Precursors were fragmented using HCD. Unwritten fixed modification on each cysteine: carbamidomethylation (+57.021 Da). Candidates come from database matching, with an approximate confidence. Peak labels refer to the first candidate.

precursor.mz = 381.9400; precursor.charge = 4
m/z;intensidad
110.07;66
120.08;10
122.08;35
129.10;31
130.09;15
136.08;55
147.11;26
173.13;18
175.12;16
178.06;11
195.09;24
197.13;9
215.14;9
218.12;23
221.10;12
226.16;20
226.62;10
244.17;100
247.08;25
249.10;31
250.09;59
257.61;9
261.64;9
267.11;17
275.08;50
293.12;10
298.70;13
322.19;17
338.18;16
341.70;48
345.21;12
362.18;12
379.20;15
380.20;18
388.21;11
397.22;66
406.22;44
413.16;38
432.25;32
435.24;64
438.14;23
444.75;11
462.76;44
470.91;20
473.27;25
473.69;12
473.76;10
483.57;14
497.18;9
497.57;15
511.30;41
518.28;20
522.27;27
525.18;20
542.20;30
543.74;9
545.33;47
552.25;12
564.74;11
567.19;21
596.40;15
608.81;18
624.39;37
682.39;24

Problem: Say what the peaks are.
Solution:
y1 +K: 147.11
y2 +P: 244.17
y3 +T: 345.21
y4 +S: 432.25
y5 +L: 545.33
y6 +H: 682.39
y6 2+: 341.70
y7 2+ +E: 406.22
y8 2+ +L: 462.76
y10 2+ +YE: 608.81
y12 3+ +GH: 470.91
y1-H2O: 129.10
y1-NH3: 130.09
y2-H2O: 226.16
y7-H2O 2+: 397.22
y9-H2O 2+: 518.28
internal-HLS: 338.18
internal-LEH-H2O: 362.18
internal-LEH: 380.20
imm. H: 110.07
imm. Y: 136.08

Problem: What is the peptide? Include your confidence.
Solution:
  NGHYELEHLSTPK	0.90

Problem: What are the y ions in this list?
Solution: y1, y2, y3, y4, y5, y6, y7, y8, y10 and y12.

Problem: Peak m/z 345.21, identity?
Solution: The ion y3 gives the peak at m/z 345.21; it corresponds to the last 3 residues (TPK), charge 1+.